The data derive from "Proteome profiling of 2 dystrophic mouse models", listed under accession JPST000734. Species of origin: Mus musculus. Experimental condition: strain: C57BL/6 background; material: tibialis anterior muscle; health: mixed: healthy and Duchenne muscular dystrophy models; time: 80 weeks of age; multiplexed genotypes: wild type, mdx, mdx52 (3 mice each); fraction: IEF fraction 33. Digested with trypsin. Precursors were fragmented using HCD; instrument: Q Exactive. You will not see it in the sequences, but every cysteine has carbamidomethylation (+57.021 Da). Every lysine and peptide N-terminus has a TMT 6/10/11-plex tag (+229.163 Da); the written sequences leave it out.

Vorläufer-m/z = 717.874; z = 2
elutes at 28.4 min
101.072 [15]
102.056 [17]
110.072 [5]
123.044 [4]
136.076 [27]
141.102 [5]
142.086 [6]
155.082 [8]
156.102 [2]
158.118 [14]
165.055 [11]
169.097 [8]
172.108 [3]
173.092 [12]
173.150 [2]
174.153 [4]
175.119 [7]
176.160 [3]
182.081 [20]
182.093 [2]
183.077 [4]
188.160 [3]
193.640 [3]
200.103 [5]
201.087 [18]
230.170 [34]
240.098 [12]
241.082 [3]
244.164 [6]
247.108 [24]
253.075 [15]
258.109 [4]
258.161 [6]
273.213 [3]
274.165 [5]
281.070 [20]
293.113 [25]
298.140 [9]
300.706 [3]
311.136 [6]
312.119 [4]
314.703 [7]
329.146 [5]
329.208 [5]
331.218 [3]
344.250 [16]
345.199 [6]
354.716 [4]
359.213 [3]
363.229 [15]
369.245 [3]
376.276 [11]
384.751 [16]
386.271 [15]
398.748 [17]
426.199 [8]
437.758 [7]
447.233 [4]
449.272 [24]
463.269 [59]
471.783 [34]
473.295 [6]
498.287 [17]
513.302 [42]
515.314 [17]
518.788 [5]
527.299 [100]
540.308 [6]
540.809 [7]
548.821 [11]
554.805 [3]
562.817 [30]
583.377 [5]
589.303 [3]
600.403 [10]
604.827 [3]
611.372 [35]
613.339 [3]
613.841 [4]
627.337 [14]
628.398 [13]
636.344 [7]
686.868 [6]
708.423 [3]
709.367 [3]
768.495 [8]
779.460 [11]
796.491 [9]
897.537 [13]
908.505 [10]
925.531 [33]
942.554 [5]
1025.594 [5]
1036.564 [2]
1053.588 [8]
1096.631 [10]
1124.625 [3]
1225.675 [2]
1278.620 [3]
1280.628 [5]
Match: RELPAEQAEY
Chance of being right: 99%
Elemental formula: C60[13C]4H100N15[15N]O21
Calculated monoisotopic mass: 1433.7353 Da
Explained intensity: 61%
Bond coverage: 8 of 9
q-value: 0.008
Protein match: Alpha-actinin-3 (Actn3, O88990)
Residues: 858-867
Measured neutral mass: 1433.733 Da
Order not fixed by the main ion series: P4-A5
Peak assignments: [(182.081, "y1"), (386.271, "b1"), (515.314, "b2"), (628.398, "b3"), (796.491, "b5"), (398.748, "b5^2"), (925.531, "b6"), (463.269, "b6^2"), (1053.588, "b7"), (527.299, "b7^2"), (1124.625, "b8"), (562.817, "b8^2"), (627.337, "b9^2"), (293.113, "y2-18"), (498.287, "b2-17"), (611.372, "b3-17"), (708.423, "b4-17"), (779.460, "b5-17"), (908.505, "b6-17"), (1036.564, "b7-17"), (518.788, "b7-17^2"), (600.403, "a3"), (768.495, "a5"), (897.537, "a6"), (1025.594, "a7"), (1096.631, "a8"), (709.367, "parent-17^2"), (141.102, "PA-28 internal"), (169.097, "PA internal"), (172.108, "QA-28 internal"), (173.092, "AE-28 internal"), (183.077, "AE-18 internal"), (200.103, "QA internal"), (201.087, "AE internal"), (240.098, "EQ-18 internal"), (258.109, "EQ internal"), (298.140, "PAE internal"), (311.136, "AEQ-18 internal"), (329.146, "AEQ internal"), (426.199, "PAEQ internal"), (101.072, "immonium Q"), (102.056, "immonium E"), (136.076, "immonium Y"), (230.170, "cleaved tag")]